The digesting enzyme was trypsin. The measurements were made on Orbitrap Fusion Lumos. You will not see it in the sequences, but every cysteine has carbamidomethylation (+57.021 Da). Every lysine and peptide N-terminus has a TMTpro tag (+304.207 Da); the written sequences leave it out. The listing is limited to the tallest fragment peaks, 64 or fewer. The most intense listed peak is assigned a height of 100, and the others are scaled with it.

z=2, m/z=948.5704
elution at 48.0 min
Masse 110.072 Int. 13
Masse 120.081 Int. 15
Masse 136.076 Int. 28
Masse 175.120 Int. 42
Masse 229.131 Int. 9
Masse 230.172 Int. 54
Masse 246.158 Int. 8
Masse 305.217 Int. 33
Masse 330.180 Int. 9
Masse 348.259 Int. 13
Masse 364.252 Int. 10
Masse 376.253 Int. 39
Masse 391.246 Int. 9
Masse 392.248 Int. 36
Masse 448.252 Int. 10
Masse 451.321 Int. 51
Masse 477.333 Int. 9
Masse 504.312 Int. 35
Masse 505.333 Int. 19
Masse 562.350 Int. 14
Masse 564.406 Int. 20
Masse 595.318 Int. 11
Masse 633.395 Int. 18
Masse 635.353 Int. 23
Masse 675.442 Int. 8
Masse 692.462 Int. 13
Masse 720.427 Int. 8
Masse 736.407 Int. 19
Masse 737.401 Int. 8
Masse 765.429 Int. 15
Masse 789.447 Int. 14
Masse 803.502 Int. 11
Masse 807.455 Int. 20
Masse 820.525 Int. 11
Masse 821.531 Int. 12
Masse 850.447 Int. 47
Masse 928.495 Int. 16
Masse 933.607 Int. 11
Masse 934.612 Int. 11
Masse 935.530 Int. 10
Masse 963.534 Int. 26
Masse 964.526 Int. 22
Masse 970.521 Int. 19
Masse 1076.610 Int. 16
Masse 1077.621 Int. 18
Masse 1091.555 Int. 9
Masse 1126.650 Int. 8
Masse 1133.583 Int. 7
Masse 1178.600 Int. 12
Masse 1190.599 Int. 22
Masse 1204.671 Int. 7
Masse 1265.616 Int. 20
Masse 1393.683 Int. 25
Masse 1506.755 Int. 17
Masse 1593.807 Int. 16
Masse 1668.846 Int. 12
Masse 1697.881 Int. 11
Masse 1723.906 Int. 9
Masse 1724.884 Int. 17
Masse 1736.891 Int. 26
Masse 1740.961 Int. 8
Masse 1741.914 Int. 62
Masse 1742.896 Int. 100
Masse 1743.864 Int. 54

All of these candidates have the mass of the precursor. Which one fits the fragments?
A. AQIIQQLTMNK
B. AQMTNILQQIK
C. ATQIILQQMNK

Answer: B
b and y ions that find a matching peak: 3 for A, 13 for B and 2 for C.

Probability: 99%
Peak identities: 305.217: whole tag | 348.259: a1 | 376.253: b1 | 451.321: y1 | 504.312: b2 | 564.406: y2 | 635.353: b3 | 675.442: y3-NH3 | 692.462: y3 | 736.407: b4 | 803.502: y4-NH3 | 820.525: y4 | 821.531: y4 isotope | 850.447: b5 | 933.607: y5 | 934.612: y5 isotope | 935.530: a6 | 963.534: b6 | 1076.610: b7 | 1077.621: b7 isotope | 1204.671: b8